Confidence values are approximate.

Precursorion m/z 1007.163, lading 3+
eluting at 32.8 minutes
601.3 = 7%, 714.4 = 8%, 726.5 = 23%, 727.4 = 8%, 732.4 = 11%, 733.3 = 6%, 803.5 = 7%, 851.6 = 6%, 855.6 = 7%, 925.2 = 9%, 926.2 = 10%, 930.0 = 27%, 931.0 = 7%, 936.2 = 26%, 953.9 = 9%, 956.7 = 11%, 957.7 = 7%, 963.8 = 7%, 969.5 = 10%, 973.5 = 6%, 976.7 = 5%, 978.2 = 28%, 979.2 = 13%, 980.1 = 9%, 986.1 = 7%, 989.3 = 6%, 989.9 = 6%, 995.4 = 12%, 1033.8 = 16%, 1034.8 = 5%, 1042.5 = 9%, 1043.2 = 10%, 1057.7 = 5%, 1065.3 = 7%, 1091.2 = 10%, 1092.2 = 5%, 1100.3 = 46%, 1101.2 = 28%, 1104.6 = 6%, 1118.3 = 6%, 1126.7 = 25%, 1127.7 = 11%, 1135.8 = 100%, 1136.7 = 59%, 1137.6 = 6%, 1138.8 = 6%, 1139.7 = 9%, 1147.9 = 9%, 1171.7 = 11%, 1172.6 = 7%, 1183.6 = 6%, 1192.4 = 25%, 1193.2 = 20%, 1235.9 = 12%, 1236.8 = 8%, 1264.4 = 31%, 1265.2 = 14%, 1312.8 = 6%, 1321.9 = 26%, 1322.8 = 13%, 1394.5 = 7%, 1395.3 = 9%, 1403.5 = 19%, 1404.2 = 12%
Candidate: ITYDGSIADEPH[Carbamidomethyl]FVVM[Oxidation]GGTTEPIANALK
Probability correct: 65%
Matched peaks: 726.5 (y7) | 855.6 (y8) | 956.7 (y9) | 1057.7 (y10) | 1171.7 (y12) | 978.2 (y18^2) | 1042.5 (y19^2) | 1100.3 (y20^2) | 1135.8 (y21^2) | 1192.4 (y22^2) | 1235.9 (y23^2) | 1264.4 (y24^2) | 1321.9 (y25^2) | 1403.5 (y26^2) | 851.6 (b15^2) | 925.2 (b16^2) | 953.9 (b17^2) | 1147.9 (b21^2) | 1033.8 (y19-18^2) | 1091.2 (y20-18^2) | 1126.7 (y21-18^2) | 732.4 (b7-18) | 803.5 (b8-18) | 727.4 (y7 M+1) | 733.3 (b7-18 M+1) | 957.7 (y9 M+1) | 1172.6 (y12 M+1)

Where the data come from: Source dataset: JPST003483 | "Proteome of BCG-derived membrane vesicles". The sample was taken from Mycobacterium tuberculosis variant bovis BCG. Sample conditions: strain: BCG; material: membrane vesicles; extract: SDS-PAGE in-gel tryptic digest. The proteins underwent trypsin digestion. Instrument used: LTQ Orbitrap Velos Pro. MS2 resolution: low (0.5 m/z tolerance).